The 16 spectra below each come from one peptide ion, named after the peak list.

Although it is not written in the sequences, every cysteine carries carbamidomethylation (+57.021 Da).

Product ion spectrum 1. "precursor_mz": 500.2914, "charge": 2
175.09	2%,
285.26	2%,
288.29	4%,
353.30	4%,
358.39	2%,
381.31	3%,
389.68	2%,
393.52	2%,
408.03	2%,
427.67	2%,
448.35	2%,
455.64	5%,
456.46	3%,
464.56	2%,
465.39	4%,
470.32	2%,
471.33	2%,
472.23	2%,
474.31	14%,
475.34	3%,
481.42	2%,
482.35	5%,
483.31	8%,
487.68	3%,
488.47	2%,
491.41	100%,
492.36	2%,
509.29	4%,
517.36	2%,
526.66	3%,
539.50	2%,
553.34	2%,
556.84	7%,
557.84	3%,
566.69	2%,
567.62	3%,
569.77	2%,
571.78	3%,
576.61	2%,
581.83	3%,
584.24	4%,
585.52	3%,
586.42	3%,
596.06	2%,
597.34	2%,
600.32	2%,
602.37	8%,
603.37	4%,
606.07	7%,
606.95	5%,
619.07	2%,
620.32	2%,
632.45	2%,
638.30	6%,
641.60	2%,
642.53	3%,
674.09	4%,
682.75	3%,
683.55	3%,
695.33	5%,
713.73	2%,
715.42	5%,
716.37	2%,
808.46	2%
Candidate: QGVLQWLR
Chance of being right: 99%
Modified residues: none; Calculated mass: 998.5661 Da; Mass error: +2.1 ppm; Cleavages seen: 5 of 7
Annotation:
175.09  y1 +R
288.29  y2 +L
474.31  y3 +W
602.37  y4 +Q
715.42  y5 +L
285.26  b3 +QGV
381.31  b4-NH3
509.29  b5-NH3
695.33  b6-NH3
808.46  b7-NH3
491.41  precursor-H2O²⁺
475.34  y3 isotope
603.37  y4 isotope
716.37  y5 isotope

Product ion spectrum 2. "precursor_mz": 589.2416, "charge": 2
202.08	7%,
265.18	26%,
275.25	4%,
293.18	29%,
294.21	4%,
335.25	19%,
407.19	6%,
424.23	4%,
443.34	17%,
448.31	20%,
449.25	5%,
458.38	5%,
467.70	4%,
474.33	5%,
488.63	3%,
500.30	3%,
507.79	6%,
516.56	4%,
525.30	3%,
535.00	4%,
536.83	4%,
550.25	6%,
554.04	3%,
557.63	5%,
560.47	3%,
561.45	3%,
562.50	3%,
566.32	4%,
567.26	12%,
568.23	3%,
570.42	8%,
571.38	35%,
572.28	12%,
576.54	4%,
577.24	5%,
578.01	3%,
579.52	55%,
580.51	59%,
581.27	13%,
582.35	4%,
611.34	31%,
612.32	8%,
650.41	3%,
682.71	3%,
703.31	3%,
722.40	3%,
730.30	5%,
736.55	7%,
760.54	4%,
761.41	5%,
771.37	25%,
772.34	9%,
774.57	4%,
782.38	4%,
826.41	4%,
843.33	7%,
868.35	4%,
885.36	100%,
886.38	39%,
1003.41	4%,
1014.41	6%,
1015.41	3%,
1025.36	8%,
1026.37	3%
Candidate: YENCYLCR
Chance of being right: 99%
Modified residues: only the fixed ones; Calculated mass: 1176.4692 Da; Mass error: -0.5 ppm; Cleavages seen: 7 of 7
Annotation:
335.25  y2 +CR
448.31  y3 +L
611.34  y4 +Y
771.37  y5 +C
885.36  y6 +N
443.34  y6²⁺
1014.41  y7 +E
507.79  y7²⁺
293.18  b2 +YE
407.19  b3 +N
567.26  b4 +C
730.30  b5 +Y
843.33  b6 +L
1003.41  b7 +C
868.35  y6-NH3
550.25  b4-NH3
826.41  b6-NH3
265.18  a2
580.51  precursor-H2O²⁺
449.25  y3 isotope
568.23  b4 isotope
612.32  y4 isotope
772.34  y5 isotope
886.38  y6 isotope
1015.41  y7 isotope

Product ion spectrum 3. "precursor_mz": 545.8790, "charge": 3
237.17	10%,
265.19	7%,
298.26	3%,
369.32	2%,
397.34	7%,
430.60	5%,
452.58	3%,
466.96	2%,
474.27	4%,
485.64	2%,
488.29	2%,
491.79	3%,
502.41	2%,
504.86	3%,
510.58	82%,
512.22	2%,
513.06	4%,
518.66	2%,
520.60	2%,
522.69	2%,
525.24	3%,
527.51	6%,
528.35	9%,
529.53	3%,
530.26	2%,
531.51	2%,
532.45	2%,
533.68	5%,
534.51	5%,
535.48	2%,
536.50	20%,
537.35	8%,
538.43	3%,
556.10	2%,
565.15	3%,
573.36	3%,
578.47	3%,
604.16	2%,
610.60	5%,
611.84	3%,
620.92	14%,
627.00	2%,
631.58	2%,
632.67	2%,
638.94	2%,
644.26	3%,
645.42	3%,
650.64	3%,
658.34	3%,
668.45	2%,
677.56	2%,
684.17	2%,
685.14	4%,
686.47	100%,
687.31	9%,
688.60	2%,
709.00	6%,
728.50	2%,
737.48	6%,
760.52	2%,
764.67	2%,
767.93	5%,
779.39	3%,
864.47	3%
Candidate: TYMEECYEMHSR
Chance of being right: 99%
Modified residues: only the fixed ones; Calculated mass: 1634.6163 Da; Mass error: -0.7 ppm; Cleavages seen: 4 of 11
Annotation:
530.26  y4
620.92  y9²⁺
686.47  y10²⁺ +M
265.19  b2 +TY
525.24  b4 +ME
237.17  a2

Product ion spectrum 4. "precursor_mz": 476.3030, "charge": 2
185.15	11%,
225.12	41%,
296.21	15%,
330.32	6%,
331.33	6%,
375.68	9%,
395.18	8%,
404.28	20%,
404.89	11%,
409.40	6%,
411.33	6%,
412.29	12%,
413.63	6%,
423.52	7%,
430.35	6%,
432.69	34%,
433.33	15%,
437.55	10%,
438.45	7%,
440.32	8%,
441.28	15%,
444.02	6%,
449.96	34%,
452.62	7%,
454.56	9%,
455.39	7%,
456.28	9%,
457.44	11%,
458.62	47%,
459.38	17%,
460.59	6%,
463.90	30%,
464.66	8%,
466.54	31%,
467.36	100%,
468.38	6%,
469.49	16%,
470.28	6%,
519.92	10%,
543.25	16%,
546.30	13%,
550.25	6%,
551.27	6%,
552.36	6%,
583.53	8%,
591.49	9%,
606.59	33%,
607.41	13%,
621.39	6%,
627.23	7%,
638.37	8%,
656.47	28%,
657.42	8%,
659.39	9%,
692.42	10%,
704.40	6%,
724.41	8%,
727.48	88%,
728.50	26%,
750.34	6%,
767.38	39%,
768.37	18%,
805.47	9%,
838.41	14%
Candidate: SHAILVALK
Chance of being right: 99%
Modified residues: none; Calculated mass: 950.5913 Da; Mass error: +0.2 ppm; Cleavages seen: 8 of 8
Annotation:
430.35  y4
543.25  y5 +L
656.47  y6 +I
727.48  y7 +A
432.69  y8²⁺ +H
225.12  b2 +SH
296.21  b3 +A
621.39  b6 +ILV
692.42  b7 +A
805.47  b8 +L
467.36  precursor-H2O²⁺
657.42  y6 isotope
728.50  y7 isotope

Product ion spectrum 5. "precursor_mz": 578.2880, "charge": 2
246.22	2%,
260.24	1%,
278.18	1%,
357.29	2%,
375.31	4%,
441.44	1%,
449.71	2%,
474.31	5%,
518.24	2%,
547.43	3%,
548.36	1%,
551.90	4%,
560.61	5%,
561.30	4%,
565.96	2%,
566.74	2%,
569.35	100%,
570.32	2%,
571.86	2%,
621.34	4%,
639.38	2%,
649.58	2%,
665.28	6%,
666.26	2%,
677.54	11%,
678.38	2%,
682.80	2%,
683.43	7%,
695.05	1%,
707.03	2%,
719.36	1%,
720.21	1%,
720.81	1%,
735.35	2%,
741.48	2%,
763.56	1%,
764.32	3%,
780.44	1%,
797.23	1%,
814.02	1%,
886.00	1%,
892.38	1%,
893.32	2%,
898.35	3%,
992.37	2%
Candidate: QEYNFVEVK
Chance of being right: 99%
Modified residues: none; Calculated mass: 1154.5608 Da; Mass error: +0.6 ppm; Cleavages seen: 5 of 8
Annotation:
375.31  y3 +EVK
474.31  y4 +V
621.34  y5 +F
735.35  y6 +N
898.35  y7 +Y
665.28  b5-NH3
764.32  b6-NH3
569.35  precursor-H2O²⁺
666.26  b5-NH3 isotope

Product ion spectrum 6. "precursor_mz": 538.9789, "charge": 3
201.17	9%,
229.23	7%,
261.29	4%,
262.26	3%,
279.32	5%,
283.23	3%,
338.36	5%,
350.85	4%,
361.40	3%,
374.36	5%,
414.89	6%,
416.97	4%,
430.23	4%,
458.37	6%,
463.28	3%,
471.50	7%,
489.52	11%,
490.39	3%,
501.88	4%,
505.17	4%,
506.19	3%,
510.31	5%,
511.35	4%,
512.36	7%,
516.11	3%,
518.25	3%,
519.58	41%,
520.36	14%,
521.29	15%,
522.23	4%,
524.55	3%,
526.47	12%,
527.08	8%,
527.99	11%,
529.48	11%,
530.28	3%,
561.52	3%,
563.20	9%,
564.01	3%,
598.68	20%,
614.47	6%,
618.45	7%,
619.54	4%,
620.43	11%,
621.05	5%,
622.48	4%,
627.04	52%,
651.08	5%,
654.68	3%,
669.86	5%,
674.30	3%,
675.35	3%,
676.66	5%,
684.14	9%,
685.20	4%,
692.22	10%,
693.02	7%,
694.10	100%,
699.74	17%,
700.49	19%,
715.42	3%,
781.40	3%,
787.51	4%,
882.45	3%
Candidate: DLFNAIIKPSELVR
Chance of being right: 99%
Modified residues: none; Calculated mass: 1613.9141 Da; Mass error: +0.5 ppm; Cleavages seen: 7 of 13
Annotation:
700.49  y6
414.89  y7²⁺ +K
527.99  y9²⁺ +II
563.20  y10²⁺ +A
620.43  y11²⁺ +N
694.10  y12²⁺ +F
229.23  b2 +DL
674.30  b6
787.51  b7 +I
201.17  a2

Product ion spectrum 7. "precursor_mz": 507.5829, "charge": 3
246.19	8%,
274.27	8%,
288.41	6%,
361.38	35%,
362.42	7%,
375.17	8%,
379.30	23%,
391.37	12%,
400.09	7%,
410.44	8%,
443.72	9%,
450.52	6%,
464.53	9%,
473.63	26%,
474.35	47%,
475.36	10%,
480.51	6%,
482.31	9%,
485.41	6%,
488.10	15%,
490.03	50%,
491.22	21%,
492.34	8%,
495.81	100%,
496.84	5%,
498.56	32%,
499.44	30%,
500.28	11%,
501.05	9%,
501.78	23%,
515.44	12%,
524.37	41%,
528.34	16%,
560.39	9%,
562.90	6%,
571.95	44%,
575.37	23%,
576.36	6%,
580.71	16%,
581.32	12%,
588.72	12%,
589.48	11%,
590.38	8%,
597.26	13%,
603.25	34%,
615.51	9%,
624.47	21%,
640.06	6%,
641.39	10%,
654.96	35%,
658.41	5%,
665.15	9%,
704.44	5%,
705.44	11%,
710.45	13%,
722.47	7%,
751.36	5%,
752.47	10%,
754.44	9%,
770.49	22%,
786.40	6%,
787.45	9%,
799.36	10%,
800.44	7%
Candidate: HSTSSPSDFTLSVR
Chance of being right: 99%
Modified residues: none; Calculated mass: 1519.7267 Da; Mass error: +0.1 ppm; Cleavages seen: 6 of 13
Annotation:
274.27  y2 +VR
361.38  y3 +S
474.35  y4 +L
575.37  y5 +T
288.41  y5²⁺
722.47  y6 +F
597.26  b6
799.36  b8 +SD
473.63  b9²⁺ +F
524.37  b10²⁺ +T
580.71  b11²⁺ +L
624.47  b12²⁺ +S
704.44  y6-H2O
705.44  y6-NH3
482.31  b5-H2O
391.37  b8-H2O²⁺
515.44  b10-H2O²⁺
571.95  b11-H2O²⁺
615.51  b12-H2O²⁺
501.78  precursor-H2O³⁺
362.42  y3 isotope
475.36  y4 isotope
576.36  y5 isotope
800.44  b8 isotope

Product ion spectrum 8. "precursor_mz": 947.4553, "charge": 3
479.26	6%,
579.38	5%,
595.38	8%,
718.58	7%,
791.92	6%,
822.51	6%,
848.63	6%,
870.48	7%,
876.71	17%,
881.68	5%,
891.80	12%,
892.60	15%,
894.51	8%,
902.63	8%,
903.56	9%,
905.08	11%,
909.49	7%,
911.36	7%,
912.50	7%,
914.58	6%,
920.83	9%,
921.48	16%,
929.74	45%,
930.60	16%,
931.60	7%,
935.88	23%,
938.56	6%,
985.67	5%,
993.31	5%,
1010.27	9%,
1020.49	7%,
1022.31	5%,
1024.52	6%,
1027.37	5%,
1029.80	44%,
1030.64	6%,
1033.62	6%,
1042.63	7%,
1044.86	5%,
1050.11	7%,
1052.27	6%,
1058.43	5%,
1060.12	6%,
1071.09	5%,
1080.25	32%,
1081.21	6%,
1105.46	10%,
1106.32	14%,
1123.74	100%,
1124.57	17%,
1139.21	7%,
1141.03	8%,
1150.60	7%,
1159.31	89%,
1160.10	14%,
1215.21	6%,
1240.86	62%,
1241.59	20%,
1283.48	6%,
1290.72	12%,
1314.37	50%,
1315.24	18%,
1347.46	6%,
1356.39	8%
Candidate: VNFYASTFQSLFNSEEIFHGEVFK
Chance of being right: 99%
Modified residues: none; Calculated mass: 2839.3493 Da; Mass error: -1.9 ppm; Cleavages seen: 12 of 23
Annotation:
579.38  y5
1105.46  y9
718.58  y12²⁺ +NSE
791.92  y13²⁺ +F
848.63  y14²⁺ +L
891.80  y15²⁺ +S
1029.80  y17²⁺ +FQ
1080.25  y18²⁺ +T
1123.74  y19²⁺ +S
1159.31  y20²⁺ +A
1240.86  y21²⁺ +Y
1314.37  y22²⁺ +F
876.71  y22³⁺
595.38  b5
1058.43  b9
1241.59  b11-NH3

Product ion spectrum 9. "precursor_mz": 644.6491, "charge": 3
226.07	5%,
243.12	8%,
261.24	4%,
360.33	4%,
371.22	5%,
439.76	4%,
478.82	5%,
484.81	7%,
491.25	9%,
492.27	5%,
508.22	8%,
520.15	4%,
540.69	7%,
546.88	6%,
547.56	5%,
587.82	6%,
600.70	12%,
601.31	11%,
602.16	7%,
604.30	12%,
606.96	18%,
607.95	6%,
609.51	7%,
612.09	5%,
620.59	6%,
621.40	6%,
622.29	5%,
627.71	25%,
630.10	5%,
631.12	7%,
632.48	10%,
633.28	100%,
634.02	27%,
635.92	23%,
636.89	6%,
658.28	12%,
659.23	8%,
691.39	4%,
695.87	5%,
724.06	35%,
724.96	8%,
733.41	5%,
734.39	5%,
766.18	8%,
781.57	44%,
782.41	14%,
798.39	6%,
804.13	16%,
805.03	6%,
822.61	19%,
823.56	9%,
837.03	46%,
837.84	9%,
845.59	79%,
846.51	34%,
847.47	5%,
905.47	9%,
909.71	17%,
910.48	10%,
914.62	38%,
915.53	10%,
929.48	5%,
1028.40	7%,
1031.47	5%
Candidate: NQQDGPSLVDKTELMEK
Chance of being right: 99%
Modified residues: none; Calculated mass: 1930.9306 Da; Mass error: -2.7 ppm; Cleavages seen: 7 of 16
Annotation:
520.15  y4
439.76  y7²⁺ +KTE
546.88  y9²⁺ +VD
724.06  y13²⁺
781.57  y14²⁺ +D
845.59  y15²⁺ +Q
909.71  y16²⁺ +Q
606.96  y16³⁺
243.12  b2 +NQ
371.22  b3 +Q
733.41  y6-NH3
226.07  b2-NH3
633.28  b12-H2O²⁺

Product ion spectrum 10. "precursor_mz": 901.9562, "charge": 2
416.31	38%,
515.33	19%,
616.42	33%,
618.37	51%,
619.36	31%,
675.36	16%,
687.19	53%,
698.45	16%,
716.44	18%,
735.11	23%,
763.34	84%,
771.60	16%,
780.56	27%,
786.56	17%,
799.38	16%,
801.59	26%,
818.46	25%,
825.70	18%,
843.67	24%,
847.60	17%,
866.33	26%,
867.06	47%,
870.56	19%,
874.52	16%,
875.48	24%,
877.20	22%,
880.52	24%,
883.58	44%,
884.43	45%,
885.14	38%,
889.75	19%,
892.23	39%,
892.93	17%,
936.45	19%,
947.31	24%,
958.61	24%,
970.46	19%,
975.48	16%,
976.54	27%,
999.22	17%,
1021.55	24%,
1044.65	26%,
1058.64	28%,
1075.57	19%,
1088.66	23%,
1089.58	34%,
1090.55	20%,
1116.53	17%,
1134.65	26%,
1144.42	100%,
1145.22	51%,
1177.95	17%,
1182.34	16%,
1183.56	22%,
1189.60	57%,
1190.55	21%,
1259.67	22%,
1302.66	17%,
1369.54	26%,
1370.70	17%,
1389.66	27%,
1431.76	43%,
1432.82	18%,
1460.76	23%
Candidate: NEVASLNQEMATVLQR
Chance of being right: 99%
Modified residues: none; Calculated mass: 1801.8992 Da; Mass error: -0.8 ppm; Cleavages seen: 11 of 15
Annotation:
416.31  y3 +LQR
515.33  y4 +V
616.42  y5 +T
818.46  y7 +MA
1075.57  y9 +QE
1189.60  y10 +N
1302.66  y11 +L
1389.66  y12 +S
1460.76  y13 +A
780.56  y14²⁺ +V
1116.53  b10
1369.54  b13-H2O
892.93  precursor-H2O²⁺
1190.55  y10 isotope
1370.70  b13-H2O isotope

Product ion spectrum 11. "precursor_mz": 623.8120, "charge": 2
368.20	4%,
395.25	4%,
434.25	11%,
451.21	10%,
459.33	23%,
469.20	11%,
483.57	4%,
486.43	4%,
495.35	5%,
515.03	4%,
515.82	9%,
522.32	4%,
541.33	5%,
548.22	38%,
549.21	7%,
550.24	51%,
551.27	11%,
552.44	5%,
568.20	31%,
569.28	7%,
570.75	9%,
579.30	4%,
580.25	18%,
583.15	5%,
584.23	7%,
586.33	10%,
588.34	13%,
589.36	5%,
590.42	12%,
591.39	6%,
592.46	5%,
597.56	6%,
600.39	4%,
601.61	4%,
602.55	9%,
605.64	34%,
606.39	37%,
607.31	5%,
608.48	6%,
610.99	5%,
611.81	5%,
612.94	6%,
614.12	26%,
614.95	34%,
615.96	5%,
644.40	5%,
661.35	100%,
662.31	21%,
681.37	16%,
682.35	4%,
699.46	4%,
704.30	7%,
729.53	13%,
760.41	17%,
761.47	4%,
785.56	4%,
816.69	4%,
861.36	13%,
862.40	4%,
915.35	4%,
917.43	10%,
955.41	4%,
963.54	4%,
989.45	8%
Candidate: EQQTVLNCVR
Chance of being right: 99%
Modified residues: only the fixed ones; Calculated mass: 1245.6136 Da; Mass error: -3.3 ppm; Cleavages seen: 6 of 9
Annotation:
434.25  y3 +CVR
548.22  y4 +N
661.35  y5 +L
760.41  y6 +V
861.36  y7 +T
989.45  y8 +Q
586.33  b5
699.46  b6 +L
644.40  y5-NH3
368.20  b3-H2O
469.20  b4-H2O
568.20  b5-H2O
681.37  b6-H2O
955.41  b8-H2O
614.95  precursor-H2O²⁺
549.21  y4 isotope
662.31  y5 isotope
761.47  y6 isotope
862.40  y7 isotope

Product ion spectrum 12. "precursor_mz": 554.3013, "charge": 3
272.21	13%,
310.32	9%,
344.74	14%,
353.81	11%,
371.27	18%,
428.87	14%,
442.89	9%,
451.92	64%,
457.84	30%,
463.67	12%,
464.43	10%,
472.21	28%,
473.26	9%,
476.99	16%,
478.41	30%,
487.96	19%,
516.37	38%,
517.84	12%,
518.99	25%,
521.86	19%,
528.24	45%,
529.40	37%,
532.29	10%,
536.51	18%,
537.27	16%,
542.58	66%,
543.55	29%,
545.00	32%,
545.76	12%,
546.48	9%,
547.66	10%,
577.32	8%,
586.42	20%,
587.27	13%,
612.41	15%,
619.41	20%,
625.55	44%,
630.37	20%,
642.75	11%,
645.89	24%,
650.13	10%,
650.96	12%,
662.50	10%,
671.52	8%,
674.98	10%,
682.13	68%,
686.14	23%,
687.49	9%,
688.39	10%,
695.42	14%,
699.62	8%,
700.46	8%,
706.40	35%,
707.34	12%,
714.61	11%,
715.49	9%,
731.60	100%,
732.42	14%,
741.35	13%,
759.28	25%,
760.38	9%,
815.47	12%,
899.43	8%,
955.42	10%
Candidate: LTQTSVEPVSFTVPR
Chance of being right: 99%
Modified residues: none; Calculated mass: 1659.8832 Da; Mass error: -0.7 ppm; Cleavages seen: 8 of 14
Annotation:
272.21  y2 +PR
371.27  y3 +V
472.21  y4 +T
619.41  y5 +F
310.32  y5²⁺
706.40  y6 +S
451.92  y8²⁺ +PV
516.37  y9²⁺ +E
630.37  b6
428.87  b8²⁺ +EP
478.41  b9²⁺ +V
521.86  b10²⁺ +S
645.89  b12²⁺ +FT
695.42  b13²⁺ +V
688.39  y6-H2O
741.35  b7-H2O
473.26  y4 isotope
707.34  y6 isotope

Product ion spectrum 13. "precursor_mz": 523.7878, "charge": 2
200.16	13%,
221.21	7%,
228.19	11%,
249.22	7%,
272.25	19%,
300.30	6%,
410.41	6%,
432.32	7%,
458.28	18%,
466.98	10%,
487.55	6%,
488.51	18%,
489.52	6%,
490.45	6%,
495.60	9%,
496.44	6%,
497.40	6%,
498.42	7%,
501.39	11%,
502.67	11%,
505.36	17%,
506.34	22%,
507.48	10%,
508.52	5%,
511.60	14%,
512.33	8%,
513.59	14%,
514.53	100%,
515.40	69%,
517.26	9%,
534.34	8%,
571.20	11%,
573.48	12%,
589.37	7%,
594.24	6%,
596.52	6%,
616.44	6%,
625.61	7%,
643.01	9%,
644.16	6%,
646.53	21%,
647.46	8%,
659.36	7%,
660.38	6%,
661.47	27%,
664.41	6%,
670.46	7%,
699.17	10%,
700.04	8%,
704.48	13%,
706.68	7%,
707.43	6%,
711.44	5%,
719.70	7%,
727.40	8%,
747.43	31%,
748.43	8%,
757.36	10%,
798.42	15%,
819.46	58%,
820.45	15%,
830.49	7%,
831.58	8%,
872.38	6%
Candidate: NIDGIM(+15.99)LVR
Chance of being right: 95%
Modified residues: oxidation on M6; Calculated mass: 1045.5590 Da; Mass error: +1.9 ppm; Cleavages seen: 5 of 8
Annotation:
534.34  y4
704.48  y6 +GI
819.46  y7 +D
466.98  y8²⁺ +I
228.19  b2 +NI
872.38  b8
517.26  y4-NH3
200.16  a2
514.53  precursor-H2O²⁺
820.45  y7 isotope

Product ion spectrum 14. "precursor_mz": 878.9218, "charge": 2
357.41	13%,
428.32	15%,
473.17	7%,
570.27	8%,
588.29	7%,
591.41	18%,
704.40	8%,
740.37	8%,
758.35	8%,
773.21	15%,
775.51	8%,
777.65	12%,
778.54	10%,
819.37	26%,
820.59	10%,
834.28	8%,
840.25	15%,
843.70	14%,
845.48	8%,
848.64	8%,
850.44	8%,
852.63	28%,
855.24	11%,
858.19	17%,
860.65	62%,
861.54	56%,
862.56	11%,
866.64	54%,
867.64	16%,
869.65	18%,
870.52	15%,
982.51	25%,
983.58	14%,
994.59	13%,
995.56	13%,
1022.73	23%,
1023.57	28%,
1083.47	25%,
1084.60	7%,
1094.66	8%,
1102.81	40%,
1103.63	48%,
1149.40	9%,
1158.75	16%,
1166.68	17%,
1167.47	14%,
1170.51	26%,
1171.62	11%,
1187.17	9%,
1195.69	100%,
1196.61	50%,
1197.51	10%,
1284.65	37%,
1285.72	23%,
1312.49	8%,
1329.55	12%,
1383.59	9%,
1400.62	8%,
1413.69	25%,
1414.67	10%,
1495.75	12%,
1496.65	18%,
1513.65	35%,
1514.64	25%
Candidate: ASNAENSTYDLYALPK
Chance of being right: 99%
Modified residues: none; Calculated mass: 1755.8315 Da; Mass error: -1.4 ppm; Cleavages seen: 12 of 15
Annotation:
357.41  y3 +LPK
428.32  y4 +A
591.41  y5 +Y
704.40  y6 +L
819.37  y7 +D
982.51  y8 +Y
1083.47  y9 +T
1170.51  y10 +S
1284.65  y11 +N
1413.69  y12 +E
843.70  y15²⁺ +SNA
473.17  b5
775.51  b8 +NST
1166.68  b11 +YDL
1329.55  b12 +Y
1400.62  b13 +A
1513.65  b14 +L
570.27  b6-NH3
758.35  b8-NH3
1149.40  b11-NH3
1312.49  b12-NH3
1383.59  b13-NH3
1495.75  b14-H2O
1496.65  b14-NH3
983.58  y8 isotope
1084.60  y9 isotope
1171.62  y10 isotope
1285.72  y11 isotope
1414.67  y12 isotope
1514.64  b14 isotope

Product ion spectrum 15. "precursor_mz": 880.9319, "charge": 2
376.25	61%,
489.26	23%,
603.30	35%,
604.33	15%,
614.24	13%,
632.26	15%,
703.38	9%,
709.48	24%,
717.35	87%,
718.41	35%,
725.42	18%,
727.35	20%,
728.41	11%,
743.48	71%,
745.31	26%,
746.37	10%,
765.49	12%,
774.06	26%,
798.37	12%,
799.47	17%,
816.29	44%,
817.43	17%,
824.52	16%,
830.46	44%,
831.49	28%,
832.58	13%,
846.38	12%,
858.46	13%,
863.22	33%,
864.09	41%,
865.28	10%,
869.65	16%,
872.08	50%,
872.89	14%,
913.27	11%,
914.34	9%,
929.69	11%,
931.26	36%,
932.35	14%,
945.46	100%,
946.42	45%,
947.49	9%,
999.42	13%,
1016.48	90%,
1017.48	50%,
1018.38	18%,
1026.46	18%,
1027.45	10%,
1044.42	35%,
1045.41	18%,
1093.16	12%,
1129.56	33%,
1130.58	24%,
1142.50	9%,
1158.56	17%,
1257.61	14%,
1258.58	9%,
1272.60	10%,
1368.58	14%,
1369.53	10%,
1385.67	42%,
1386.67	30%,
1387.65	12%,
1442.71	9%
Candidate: ITECQLADLNNIGGSR
Chance of being right: 99%
Modified residues: only the fixed ones; Calculated mass: 1759.8523 Da; Mass error: -1.7 ppm; Cleavages seen: 13 of 15
Annotation:
376.25  y4
489.26  y5 +I
603.30  y6 +N
717.35  y7 +N
830.46  y8 +L
945.46  y9 +D
1016.48  y10 +A
1129.56  y11 +L
1257.61  y12 +Q
709.48  y13²⁺ +C
774.06  y14²⁺ +E
824.52  y15²⁺ +T
632.26  b5
745.31  b6 +L
816.29  b7 +A
931.26  b8 +D
1044.42  b9 +L
1158.56  b10 +N
1272.60  b11 +N
1385.67  b12 +I
1442.71  b13 +G
999.42  y10-NH3
614.24  b5-H2O
727.35  b6-H2O
798.37  b7-H2O
1026.46  b9-H2O
1368.58  b12-NH3
872.08  precursor-H2O²⁺
604.33  y6 isotope
718.41  y7 isotope
728.41  b6-H2O isotope
746.37  b6 isotope
817.43  b7 isotope
831.49  y8 isotope
932.35  b8 isotope
946.42  y9 isotope
1017.48  y10 isotope
1045.41  b9 isotope
1130.58  y11 isotope
1258.58  y12 isotope
1369.53  b12-NH3 isotope
1386.67  b12 isotope

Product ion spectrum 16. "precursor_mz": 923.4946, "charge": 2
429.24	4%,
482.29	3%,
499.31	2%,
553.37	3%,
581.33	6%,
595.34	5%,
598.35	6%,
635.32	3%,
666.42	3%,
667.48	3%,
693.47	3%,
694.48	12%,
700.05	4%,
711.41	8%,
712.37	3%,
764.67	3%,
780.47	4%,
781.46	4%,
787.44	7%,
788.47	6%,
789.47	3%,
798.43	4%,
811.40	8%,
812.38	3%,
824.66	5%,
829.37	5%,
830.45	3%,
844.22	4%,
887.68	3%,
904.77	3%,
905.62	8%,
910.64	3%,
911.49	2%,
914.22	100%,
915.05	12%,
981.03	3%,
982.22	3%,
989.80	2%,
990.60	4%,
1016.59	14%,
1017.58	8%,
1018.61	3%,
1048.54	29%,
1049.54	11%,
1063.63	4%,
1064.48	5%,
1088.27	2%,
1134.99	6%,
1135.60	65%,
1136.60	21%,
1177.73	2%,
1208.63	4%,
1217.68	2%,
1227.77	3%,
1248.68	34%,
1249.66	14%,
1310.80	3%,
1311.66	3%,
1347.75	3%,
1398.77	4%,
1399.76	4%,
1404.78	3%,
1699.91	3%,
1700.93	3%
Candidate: VVENGVISPFCDLLGVK
Chance of being right: 90%
Modified residues: only the fixed ones; Calculated mass: 1844.9706 Da; Mass error: +2.2 ppm; Cleavages seen: 6 of 16
Annotation:
1048.54  y9
1135.60  y10 +S
1248.68  y11 +I
1347.75  y12 +V
1404.78  y13 +G
499.31  b5
598.35  b6 +V
711.41  b7 +I
798.43  b8 +S
1699.91  b16
787.44  y7-NH3
482.29  b5-NH3
581.33  b6-NH3
693.47  b7-H2O
694.48  b7-NH3
780.47  b8-H2O
781.46  b8-NH3
914.22  precursor-H2O²⁺
712.37  b7 isotope
1049.54  y9 isotope
1136.60  y10 isotope
1249.66  y11 isotope
1700.93  b16 isotope

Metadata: The specimen is from Magallana gigas. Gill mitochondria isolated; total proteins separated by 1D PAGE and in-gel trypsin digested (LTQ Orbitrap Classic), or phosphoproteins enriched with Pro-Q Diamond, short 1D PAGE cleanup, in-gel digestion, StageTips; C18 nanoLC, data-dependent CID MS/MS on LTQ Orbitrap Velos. Protease: trypsin. MS2 resolution: low (0.5 m/z tolerance).